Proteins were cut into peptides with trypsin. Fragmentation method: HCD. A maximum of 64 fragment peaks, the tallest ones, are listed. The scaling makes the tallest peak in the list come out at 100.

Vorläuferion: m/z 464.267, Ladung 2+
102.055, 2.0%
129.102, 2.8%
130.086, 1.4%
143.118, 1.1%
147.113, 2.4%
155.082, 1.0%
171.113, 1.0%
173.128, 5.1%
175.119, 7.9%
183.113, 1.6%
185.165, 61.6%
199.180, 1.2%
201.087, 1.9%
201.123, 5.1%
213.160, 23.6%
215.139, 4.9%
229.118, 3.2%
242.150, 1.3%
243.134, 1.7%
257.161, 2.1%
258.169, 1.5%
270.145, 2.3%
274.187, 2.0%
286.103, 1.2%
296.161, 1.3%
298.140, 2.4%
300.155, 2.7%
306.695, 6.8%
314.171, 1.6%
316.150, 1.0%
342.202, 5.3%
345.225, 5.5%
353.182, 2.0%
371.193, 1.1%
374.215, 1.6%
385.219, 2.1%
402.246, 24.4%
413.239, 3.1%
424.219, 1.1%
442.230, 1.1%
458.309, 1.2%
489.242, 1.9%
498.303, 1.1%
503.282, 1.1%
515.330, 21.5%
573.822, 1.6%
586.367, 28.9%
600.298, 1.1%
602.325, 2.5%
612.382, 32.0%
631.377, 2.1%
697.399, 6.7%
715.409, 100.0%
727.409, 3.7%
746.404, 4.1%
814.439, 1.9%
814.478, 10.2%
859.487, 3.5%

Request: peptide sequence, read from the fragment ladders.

With m/z 464.267 and charge 2+, the precursor has a neutral mass of 926.519 Da.

y series from the C-terminal end, starting value H2O + H+ (19.018):
y1 175.119: +156.101 = R
y3 345.225: +170.106 = a gap that may be A + V, or G + L/I (this step gives no order)
y4 458.309: +113.084 = L/I
y5 515.330: +57.021 = G
y6 612.382: +97.052 = P
y7 727.409: +115.027 = D
y8 814.439: +87.030 = S
Difference between MH+ and the last y ion: 113.09 = L/I

b series, read from the N-terminus, beginning at a proton (1.007):
b2 201.123: +200.116 = a gap that may be L/I + S, or T + V (this step gives no order)
b3 316.150: +115.027 = D

Partial sequence: LSDPGL{170.106}R. L stands for leucine or isoleucine, which have the same mass.

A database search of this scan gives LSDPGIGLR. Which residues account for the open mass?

The gap of 170.106 is GL, calculated 170.106.
Peptide mass: 926.519 Da (calculated).

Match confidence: 0.99
Ion assignments:
y6: 612.382
y5: 515.330
y1: 175.119
y6²⁺: 306.695
y3: 345.225
a2: 173.128
b2: 201.123
y7: 727.409
b3-H2O: 298.140
y8: 814.439
b2-H2O: 183.113
y5²⁺: 258.169
y4: 458.309
y5-NH3: 498.303
b3: 316.150
Probably co-isolated: LESSLLDKDQLK (3+), giving y1 147.113, b2 243.134, y4 503.282, y5 631.377, y6 746.404, y7 859.487